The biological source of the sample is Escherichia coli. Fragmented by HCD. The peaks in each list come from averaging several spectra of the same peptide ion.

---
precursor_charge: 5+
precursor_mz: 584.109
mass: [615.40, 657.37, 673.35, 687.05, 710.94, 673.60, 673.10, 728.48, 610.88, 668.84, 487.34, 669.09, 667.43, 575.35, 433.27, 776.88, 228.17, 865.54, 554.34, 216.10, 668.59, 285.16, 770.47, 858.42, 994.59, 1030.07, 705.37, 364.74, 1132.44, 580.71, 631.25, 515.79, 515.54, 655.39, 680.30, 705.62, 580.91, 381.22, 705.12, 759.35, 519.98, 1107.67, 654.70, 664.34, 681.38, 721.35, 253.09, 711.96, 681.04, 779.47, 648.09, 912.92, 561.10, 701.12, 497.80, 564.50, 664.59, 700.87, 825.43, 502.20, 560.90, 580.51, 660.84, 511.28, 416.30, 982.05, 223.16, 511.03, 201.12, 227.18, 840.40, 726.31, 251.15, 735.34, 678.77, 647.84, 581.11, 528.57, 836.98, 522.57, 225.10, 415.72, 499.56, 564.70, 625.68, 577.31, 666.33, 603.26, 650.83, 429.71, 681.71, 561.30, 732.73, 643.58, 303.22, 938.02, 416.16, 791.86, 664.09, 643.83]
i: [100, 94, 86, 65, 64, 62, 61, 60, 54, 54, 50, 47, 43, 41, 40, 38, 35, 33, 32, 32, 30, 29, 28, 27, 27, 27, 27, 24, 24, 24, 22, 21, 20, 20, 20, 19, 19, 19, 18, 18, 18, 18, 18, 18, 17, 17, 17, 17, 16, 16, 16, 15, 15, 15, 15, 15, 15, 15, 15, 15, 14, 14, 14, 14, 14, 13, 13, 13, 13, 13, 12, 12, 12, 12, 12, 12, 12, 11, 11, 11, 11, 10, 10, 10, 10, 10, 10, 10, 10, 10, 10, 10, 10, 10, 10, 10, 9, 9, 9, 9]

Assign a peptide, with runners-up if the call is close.
VKTNYDHPSAMDHSLLLEHLQALKR
Confidence: 0.99

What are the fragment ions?
615.40 y5+, 687.05 y18+++, 710.94 y12++, 728.48 y6+, 610.88 y10++, 487.34 y4+, 667.43 y11++, 433.27 y7++, 228.17 b2+, 865.54 y7+, 554.34 y9++, 216.10 int TN, 770.47 y13-H2O++, 858.42 b7+, 994.59 y8+, 1030.07 y18++, 364.74 y6++, 580.71 p-NH3^5, 680.30 b12++, 580.91 p-NH3^5 isotope, 519.98 y13+++, 1107.67 y9+, 654.70 y17+++, 721.35 b6+, 253.09 int DH, 779.47 y13++, 497.80 y8++, 825.43 y21+++, 502.20 int PSAMD, 580.51 p-H2O^5, 416.30 y3+, 223.16 int HL-CO, 201.12 int SL, 227.18 int LL, 840.40 b7-H2O+, 251.15 int HL, 581.11 p-NH3^5 2nd isotope, 528.57 b14+++, 836.98 y14++, 225.10 int HS, 499.56 b13+++, 625.68 y16+++, 429.71 b7++, 732.73 y19+++, 303.22 y2+, 938.02 y16++, 416.16 int YDH